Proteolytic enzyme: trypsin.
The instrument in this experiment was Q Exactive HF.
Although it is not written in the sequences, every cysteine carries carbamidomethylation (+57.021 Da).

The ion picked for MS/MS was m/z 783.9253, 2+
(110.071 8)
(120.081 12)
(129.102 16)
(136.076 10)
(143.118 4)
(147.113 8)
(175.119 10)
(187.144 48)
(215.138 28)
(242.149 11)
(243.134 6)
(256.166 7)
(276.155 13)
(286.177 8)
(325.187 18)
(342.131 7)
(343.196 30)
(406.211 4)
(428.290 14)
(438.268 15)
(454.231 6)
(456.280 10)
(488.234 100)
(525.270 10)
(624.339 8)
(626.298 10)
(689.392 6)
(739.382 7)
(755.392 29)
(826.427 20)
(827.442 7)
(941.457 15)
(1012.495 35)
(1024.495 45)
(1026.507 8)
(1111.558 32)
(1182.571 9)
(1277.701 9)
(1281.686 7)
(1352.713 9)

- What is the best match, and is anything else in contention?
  {"TIAGIVADAPAVPDEK": "confident, 99%"}

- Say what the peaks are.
  147.11 [y1 +K], 276.16 [y2 +E], 488.23 [y4 +PD], 755.39 [y7 +PAV], 826.43 [y8 +A], 941.46 [y9 +D], 1012.50 [y10 +A], 1111.56 [y11 +V], 1352.71 [y14 +AGI], 215.14 [b2 +TI], 286.18 [b3 +A], 343.20 [b4 +G], 456.28 [b5 +I], 129.10 [y1-H2O], 325.19 [b4-H2O], 438.27 [b5-H2O], 187.14 [a2], 242.15 [int(IAG)], 342.13 [int(PDE)]

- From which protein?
  Uncharacterized protein (A0A7M7LJE6), residues 1383 to 1398.

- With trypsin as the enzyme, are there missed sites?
  There are none.

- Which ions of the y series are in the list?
  y1, y2, y4, y7, y8, y9, y10, y11 and y14.